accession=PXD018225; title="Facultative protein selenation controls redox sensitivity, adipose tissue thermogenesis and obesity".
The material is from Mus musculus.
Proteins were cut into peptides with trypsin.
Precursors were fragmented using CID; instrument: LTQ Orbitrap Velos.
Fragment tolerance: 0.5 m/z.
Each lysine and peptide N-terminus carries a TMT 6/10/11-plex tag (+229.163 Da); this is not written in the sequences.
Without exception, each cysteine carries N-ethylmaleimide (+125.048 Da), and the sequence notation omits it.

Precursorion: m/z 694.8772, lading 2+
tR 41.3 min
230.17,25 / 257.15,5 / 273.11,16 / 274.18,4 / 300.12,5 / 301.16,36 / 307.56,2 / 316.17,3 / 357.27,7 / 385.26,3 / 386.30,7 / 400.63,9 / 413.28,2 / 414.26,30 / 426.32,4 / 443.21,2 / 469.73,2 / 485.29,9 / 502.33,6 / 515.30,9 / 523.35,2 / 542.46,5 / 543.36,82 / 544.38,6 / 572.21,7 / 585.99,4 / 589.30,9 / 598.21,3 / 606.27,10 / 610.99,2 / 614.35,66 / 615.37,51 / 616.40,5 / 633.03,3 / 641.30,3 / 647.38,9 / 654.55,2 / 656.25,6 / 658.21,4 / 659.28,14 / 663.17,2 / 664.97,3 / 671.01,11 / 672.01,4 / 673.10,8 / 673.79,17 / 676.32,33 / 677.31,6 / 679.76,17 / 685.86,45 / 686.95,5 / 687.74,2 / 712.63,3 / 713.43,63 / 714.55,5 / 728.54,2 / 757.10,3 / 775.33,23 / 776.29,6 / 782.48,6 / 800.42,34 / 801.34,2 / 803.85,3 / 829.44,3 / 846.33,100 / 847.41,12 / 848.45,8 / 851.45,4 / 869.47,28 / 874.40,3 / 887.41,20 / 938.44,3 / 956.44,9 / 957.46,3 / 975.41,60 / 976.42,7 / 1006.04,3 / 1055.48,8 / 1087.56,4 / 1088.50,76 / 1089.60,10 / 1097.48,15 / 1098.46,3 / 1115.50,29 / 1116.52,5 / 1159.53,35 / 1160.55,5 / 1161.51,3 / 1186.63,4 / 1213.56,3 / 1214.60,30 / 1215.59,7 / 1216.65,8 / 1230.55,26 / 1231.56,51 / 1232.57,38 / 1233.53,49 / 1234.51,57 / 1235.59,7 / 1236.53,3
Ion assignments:
257.15  y2-NH3
273.11  a1
274.18  y2
301.16  b1
386.30  a2
414.26  b2
502.33  y3
515.30  a3
543.36  b3
544.38  b3 isotope
572.21  y4-NH3
589.30  y4
614.35  b4
658.21  y5-H2O
659.28  y5-NH3
676.32  y5
677.31  y5 isotope
685.86  precursor-H2O++
713.43  b5
714.55  b5 isotope
775.33  y6
776.29  y6 isotope
782.48  b6-H2O
800.42  b6
801.34  b6 isotope
829.44  y7-NH3
846.33  y7
847.41  y7 isotope
869.47  b7-H2O
887.41  b7
975.41  y8
976.42  y8 isotope
1087.56  a8
1088.50  y9
1089.60  y9 isotope
1097.48  b8-H2O
1098.46  b8-H2O isotope
1115.50  b8
1116.52  b8 isotope
1186.63  a9
1214.60  b9
1215.59  b9 isotope
Interpretation: ALEAVSSCVR
Match probability: 99%
Chemical formula: C56[13C]4H102N15[15N]O19S; Share of listed intensity explained: 61%; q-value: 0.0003; Protein: Methionine--tRNA ligase, mitochondrial (Mars2, Q499X9); Residues: 465-474; Observed mass: 1387.740 Da; Stretches of unproven order: none